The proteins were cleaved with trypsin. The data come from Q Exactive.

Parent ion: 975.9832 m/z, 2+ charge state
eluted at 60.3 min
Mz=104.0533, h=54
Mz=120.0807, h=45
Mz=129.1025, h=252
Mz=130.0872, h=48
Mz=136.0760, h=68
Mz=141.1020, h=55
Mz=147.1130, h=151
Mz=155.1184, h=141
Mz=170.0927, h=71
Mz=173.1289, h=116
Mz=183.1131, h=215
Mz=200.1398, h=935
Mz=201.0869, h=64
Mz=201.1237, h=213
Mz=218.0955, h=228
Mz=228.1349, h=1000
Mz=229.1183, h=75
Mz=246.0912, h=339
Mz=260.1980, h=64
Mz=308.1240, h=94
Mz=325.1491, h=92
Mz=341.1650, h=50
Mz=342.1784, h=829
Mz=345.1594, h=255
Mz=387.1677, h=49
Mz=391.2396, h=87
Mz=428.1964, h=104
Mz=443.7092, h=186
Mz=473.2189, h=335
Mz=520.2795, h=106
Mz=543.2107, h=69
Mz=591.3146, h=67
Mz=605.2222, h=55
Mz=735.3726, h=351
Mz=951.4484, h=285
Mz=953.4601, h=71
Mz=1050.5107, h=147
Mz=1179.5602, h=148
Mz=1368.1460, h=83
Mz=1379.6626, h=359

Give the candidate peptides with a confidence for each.
NINMVTVEVSEGSAEMLK
Assignment confidence: 99%

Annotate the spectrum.
147.1130,y(1)
260.1980,y(2)
391.2396,y(3)
520.2795,y(4)
591.3146,y(5)
735.3726,y(7)
951.4484,y(9)
1050.5107,y(10)
1179.5602,y(11)
228.1349,b(2)
342.1784,b(3)
473.2189,b(4)
129.1025,y(1)-H2O
130.0872,y(1)-NH3
325.1491,b(3)-NH3
200.1398,a(2)
173.1289,int(VT-CO)
183.1131,int(VT-H2O)
201.0869,int(AE)
201.1237,int(VT)
218.0955,int(NM-CO)
229.1183,int(VE)
246.0912,int(NM)
345.1594,int(NMV)
104.0533,imm. M

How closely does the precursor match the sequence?
The calculated value is m/z 975.9792, and the resulting error is +4.1 ppm.

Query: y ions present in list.
y1, y2, y3, y4, y5, y7, y9, y10 and y11.

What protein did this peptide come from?
Methyl-accepting chemotaxis protein (HMPREF9195_00325, A0AA87NN47, Treponema medium), residues 654 to 671.

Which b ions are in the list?
b2, b3 and b4.